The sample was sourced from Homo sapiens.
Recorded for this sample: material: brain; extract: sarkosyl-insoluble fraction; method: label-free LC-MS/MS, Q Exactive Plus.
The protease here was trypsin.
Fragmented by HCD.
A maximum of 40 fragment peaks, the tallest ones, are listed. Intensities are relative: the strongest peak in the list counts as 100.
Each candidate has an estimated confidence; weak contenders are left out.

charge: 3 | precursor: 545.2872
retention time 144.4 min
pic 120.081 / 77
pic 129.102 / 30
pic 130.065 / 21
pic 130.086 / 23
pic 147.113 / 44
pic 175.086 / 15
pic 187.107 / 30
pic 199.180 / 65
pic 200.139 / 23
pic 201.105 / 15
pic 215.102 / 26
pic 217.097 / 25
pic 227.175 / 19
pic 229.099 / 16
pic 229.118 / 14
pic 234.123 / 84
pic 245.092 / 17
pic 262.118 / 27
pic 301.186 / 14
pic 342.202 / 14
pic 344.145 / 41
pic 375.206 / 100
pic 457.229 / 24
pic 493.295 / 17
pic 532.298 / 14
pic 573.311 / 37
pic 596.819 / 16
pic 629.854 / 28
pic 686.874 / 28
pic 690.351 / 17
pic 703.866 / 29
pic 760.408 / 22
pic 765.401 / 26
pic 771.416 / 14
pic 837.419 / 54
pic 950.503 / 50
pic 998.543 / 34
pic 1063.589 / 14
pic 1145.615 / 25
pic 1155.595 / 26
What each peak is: imm(F) 120.081, y1-18 129.102, y1-17 130.086, y1 147.113, internal-PM-28 201.105, internal-PM 229.099, a2 234.123, b2-17 245.092, b2 262.118, y3 375.206, y8(2+) 493.295, y9(2+) 573.311, y10(2+) 629.854, y11(2+) 686.874, y12(2+) 760.408, y9 1145.615
Best hit: NFNIC[Carbamidomethyl]LERVIPMK
Certainty: almost certain, 99%
Other contenders: none in contention
Mods: carbamidomethylation on C5
Theoretical neutral mass: 1632.8480 Da
Intensity explained: 49%
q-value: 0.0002
Apparently also in the isolation window: ILDVEIIFNERGSK, 3+, precursor 544.97. Ions: b2 227.175, b3 342.202, y6 690.351, y7 837.419, y8 950.503, y9 1063.589